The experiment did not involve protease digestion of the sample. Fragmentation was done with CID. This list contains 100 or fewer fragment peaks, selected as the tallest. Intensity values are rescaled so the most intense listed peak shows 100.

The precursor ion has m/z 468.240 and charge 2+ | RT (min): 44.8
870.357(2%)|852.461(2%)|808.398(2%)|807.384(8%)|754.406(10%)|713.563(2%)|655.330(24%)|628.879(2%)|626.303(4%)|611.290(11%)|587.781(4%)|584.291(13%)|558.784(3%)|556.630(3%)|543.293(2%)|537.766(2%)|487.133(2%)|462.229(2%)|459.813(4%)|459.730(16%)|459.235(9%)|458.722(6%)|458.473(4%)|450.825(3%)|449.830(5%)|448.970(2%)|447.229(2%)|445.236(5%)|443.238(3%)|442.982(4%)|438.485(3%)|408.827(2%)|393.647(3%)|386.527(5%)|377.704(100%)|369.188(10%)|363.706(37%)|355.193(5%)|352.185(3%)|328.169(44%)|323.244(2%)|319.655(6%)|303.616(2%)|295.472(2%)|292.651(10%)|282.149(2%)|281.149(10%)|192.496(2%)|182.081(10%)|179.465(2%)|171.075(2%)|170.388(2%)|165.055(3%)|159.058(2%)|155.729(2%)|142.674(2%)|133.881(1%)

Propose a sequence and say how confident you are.
1) KGNFHAVY, probability 0.98

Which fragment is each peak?
b7++ = 377.70 | b6++ = 328.17 | b6 = 655.33 | p-NH3++ = 459.73 | b5 = 584.29 | y2 = 281.15 | y1 = 182.08 | b7 = 754.41 | b7-NH3++ = 369.19 | b5++ = 292.65 | p-H2O++ = 459.24 | y7 = 807.38 | b6-NH3++ = 319.66 | y3 = 352.19 | b4 = 447.23